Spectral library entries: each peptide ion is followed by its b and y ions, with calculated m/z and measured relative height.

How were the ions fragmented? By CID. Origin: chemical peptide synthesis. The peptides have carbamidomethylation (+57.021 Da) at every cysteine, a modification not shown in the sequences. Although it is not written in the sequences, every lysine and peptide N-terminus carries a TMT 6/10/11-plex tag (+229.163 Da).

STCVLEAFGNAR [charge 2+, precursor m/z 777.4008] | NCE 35
mz 246.156 abund 10 = y2; mz 317.202 abund 160 = b1; mz 318.167 abund 30 = y6++; mz 360.199 abund 20 = y3; mz 382.688 abund 40 = y7++;
mz 417.220 abund 140 = y4; mz 418.250 abund 150 = b2; mz 564.289 abund 160 = y5; mz 578.281 abund 350 = b3; mz 619.303 abund 40 = y11++;
mz 635.326 abund 1000 = y6; mz 677.349 abund 590 = b4; mz 764.369 abund 220 = y7; mz 790.433 abund 400 = b5; mz 877.453 abund 420 = y8;
mz 919.476 abund 880 = b6; mz 976.521 abund 170 = y9; mz 990.513 abund 530 = b7; mz 1136.552 abund 200 = y10; mz 1137.581 abund 390 = b8;
mz 1194.603 abund 90 = b9; mz 1237.599 abund 270 = y11; mz 1308.646 abund 100 = b10; mz 1379.683 abund 140 = b11

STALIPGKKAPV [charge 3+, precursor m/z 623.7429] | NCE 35
mz 215.139 abund 20 = y2; mz 317.202 abund 30 = b1; mz 418.250 abund 30 = b2; mz 489.287 abund 110 = b3; mz 500.850 abund 40 = y5++;
mz 529.360 abund 300 = y6++; mz 577.887 abund 1000 = y7++; mz 602.371 abund 410 = b4; mz 613.897 abund 120 = b8++; mz 634.429 abund 80 = y8++;
mz 643.434 abund 30 = y4; mz 690.971 abund 60 = y9++; mz 715.455 abund 440 = b5; mz 726.489 abund 70 = y10++; mz 777.013 abund 90 = y11++;
mz 792.526 abund 20 = b9++; mz 812.508 abund 20 = b6; mz 828.045 abund 60 = b10++; mz 869.529 abund 10 = b7; mz 1000.692 abund 30 = y5;
mz 1057.713 abund 20 = y6; mz 1154.766 abund 140 = y7

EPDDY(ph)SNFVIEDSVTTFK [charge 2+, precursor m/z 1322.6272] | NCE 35
mz 376.276 abund 40 = y1; mz 456.266 abund 30 = b2; mz 523.344 abund 120 = y2; mz 571.292 abund 230 = b3; mz 624.392 abund 140 = y3;
mz 684.385 abund 40 = y10++; mz 686.319 abund 270 = b4; mz 725.440 abund 230 = y4; mz 757.919 abund 20 = y11++; mz 814.940 abund 30 = y12++;
mz 824.508 abund 60 = y5; mz 858.456 abund 60 = y13++; mz 911.540 abund 710 = y6; mz 929.349 abund 50 = b5; mz 1016.381 abund 40 = b6;
mz 1026.567 abund 360 = y7; mz 1037.485 abund 120 = y15++; mz 1094.998 abund 110 = y16++; mz 1130.424 abund 160 = b7; mz 1143.524 abund 100 = y17++;
mz 1155.609 abund 240 = y8; mz 1268.694 abund 1000 = y9; mz 1277.492 abund 550 = b8; mz 1367.762 abund 220 = y10; mz 1376.561 abund 250 = b9;
mz 1489.645 abund 160 = b10; mz 1514.830 abund 140 = y11; mz 1618.688 abund 90 = b11; mz 1628.873 abund 30 = y12; mz 1715.905 abund 120 = y13;
mz 1733.714 abund 390 = b12; mz 1919.815 abund 40 = b14; mz 1958.935 abund 200 = y14

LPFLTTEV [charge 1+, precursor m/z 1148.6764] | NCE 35
mz 343.254 abund 120 = b1; mz 440.307 abund 30 = b2; mz 449.224 abund 10 = y4; mz 562.308 abund 20 = y5; mz 587.375 abund 220 = b3;
mz 700.460 abund 480 = b4; mz 801.507 abund 450 = b5; mz 806.429 abund 580 = y7; mz 902.555 abund 330 = b6; mz 1031.597 abund 1000 = b7

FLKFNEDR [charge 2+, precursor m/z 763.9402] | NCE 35
mz 290.146 abund 110 = y2; mz 377.239 abund 90 = b1; mz 419.188 abund 10 = y3; mz 490.323 abund 50 = b2; mz 519.282 abund 20 = y6++;
mz 533.231 abund 80 = y4; mz 554.850 abund 80 = b5++; mz 575.825 abund 130 = y7++; mz 619.371 abund 70 = b6++; mz 676.884 abund 870 = b7++;
mz 680.300 abund 130 = y5; mz 847.581 abund 90 = b3; mz 994.649 abund 60 = b4; mz 1037.558 abund 30 = y6; mz 1108.692 abund 40 = b5;
mz 1150.642 abund 110 = y7; mz 1237.734 abund 300 = b6; mz 1352.761 abund 1000 = b7

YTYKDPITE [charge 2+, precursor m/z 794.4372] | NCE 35
mz 393.234 abund 20 = b1; mz 459.245 abund 20 = y4; mz 494.281 abund 20 = b2; mz 507.805 abund 30 = b4++; mz 565.318 abund 1000 = b5++;
mz 613.845 abund 30 = b6++; mz 657.345 abund 10 = b3; mz 670.387 abund 180 = b7++; mz 720.911 abund 60 = b8++; mz 931.530 abund 10 = y6;
mz 1014.602 abund 10 = b4; mz 1094.593 abund 20 = y7; mz 1129.629 abund 90 = b5; mz 1195.641 abund 30 = y8

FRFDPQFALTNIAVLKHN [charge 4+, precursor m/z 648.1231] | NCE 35
mz 267.173 abund 30 = b2++; mz 270.120 abund 60 = y2; mz 314.192 abund 20 = y3++; mz 370.734 abund 30 = y4++; mz 398.221 abund 950 = b4++;
mz 420.269 abund 10 = y5++; mz 455.787 abund 20 = y6++; mz 510.777 abund 10 = b6++; mz 584.311 abund 50 = b7++; mz 619.875 abund 140 = y9++;
mz 627.378 abund 80 = y3; mz 637.361 abund 60 = y15+++; mz 676.417 abund 60 = y10++; mz 711.935 abund 30 = y11++; mz 726.896 abund 30 = b10++;
mz 740.462 abund 60 = y4; mz 774.124 abund 330 = b16+++; mz 783.917 abund 310 = b11++; mz 785.469 abund 100 = y12++; mz 795.435 abund 30 = b4;
mz 819.811 abund 10 = b17+++; mz 839.530 abund 40 = y5; mz 840.459 abund 150 = b12++; mz 849.499 abund 10 = y13++; mz 875.978 abund 170 = b13++;
mz 892.488 abund 10 = b5; mz 898.025 abund 1000 = y14++; mz 910.567 abund 40 = y6; mz 925.512 abund 70 = b14++; mz 982.054 abund 20 = b15++;
mz 1238.742 abund 10 = y9

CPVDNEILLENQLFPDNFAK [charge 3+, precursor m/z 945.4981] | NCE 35
mz 376.276 abund 63 = y1; mz 390.201 abund 25 = b1; mz 447.313 abund 38 = y2; mz 460.756 abund 51 = y6++; mz 534.290 abund 76 = y7++;
mz 586.322 abund 76 = b3; mz 590.832 abund 25 = y8++; mz 594.381 abund 25 = y3; mz 701.349 abund 38 = b4; mz 708.424 abund 25 = y4;
mz 711.883 abund 13 = y10++; mz 815.392 abund 38 = b5; mz 823.451 abund 25 = y5; mz 832.946 abund 38 = y12++; mz 889.488 abund 51 = y13++;
mz 920.504 abund 1000 = y6; mz 1057.519 abund 101 = b7; mz 1067.572 abund 342 = y7; mz 1170.603 abund 139 = b8; mz 1180.656 abund 101 = y8;
mz 1283.687 abund 114 = b9; mz 1412.729 abund 76 = b10; mz 1526.772 abund 25 = b11; mz 1767.915 abund 25 = b13; mz 1914.983 abund 38 = b14

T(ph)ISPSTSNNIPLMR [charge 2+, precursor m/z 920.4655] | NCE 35
mz 306.159 abund 20 = y2; mz 411.184 abund 160 = b1; mz 429.237 abund 40 = y7++; mz 472.753 abund 90 = y8++; mz 516.296 abund 440 = y4;
mz 524.268 abund 50 = b2; mz 611.300 abund 120 = b3; mz 615.319 abund 80 = y11++; mz 629.380 abund 100 = y5; mz 658.835 abund 90 = y12++;
mz 708.353 abund 90 = b4; mz 715.377 abund 20 = y13++; mz 743.423 abund 80 = y6; mz 795.385 abund 50 = b5; mz 857.466 abund 250 = y7;
mz 896.433 abund 120 = b6; mz 944.498 abund 110 = y8; mz 983.465 abund 30 = b7; mz 1045.546 abund 50 = y9; mz 1097.508 abund 30 = b8;
mz 1132.578 abund 110 = y10; mz 1211.551 abund 130 = b9; mz 1229.631 abund 1000 = y11; mz 1316.663 abund 490 = y12; mz 1324.635 abund 320 = b10;
mz 1421.688 abund 10 = b11; mz 1429.747 abund 330 = y13; mz 1534.772 abund 10 = b12; mz 1665.812 abund 70 = b13